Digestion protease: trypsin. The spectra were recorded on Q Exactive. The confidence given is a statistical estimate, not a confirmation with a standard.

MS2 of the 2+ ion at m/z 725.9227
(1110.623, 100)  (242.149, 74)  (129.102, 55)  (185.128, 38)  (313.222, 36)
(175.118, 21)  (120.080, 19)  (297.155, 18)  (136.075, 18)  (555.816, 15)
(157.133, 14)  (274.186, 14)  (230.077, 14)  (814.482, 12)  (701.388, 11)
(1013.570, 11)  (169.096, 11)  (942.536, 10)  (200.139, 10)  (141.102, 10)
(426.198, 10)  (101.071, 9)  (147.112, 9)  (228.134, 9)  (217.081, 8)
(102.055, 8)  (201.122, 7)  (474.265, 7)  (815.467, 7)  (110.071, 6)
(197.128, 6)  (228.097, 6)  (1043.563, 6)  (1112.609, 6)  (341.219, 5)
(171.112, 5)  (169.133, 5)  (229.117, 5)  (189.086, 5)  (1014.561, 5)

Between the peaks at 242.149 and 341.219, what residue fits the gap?
Difference 99.070, in line with valine (V) (residue mass 99.068).

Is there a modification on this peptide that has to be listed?
No.

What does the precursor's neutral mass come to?
1449.831 Da, obtained as 2 × (m/z − 1.00728).

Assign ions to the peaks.
175.118 is y1 +R, 274.186 is y2 +V, 474.265 is y4 +AE, 701.388 is y6 +NI, 814.482 is y7 +I, 942.536 is y8 +Q, 1013.570 is y9 +A, 1110.623 is y10 +P, 555.816 is y10 2+, 185.128 is b2 +LA, 242.149 is b3 +G, 341.219 is b4 +V, 157.133 is a2, 313.222 is a4, 141.102 is int(PA-CO), 169.096 is int(PA), 169.133 is int(VP-CO), 197.128 is int(VP), 200.139 is int(IN-CO), 201.122 is int(EV-CO), 228.134 is int(IN), 229.117 is int(EV), 297.155 is int(PAQ), 101.071 is Q immonium, 102.055 is E immonium

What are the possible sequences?
- LAGVPAQINIAEVR: 0.99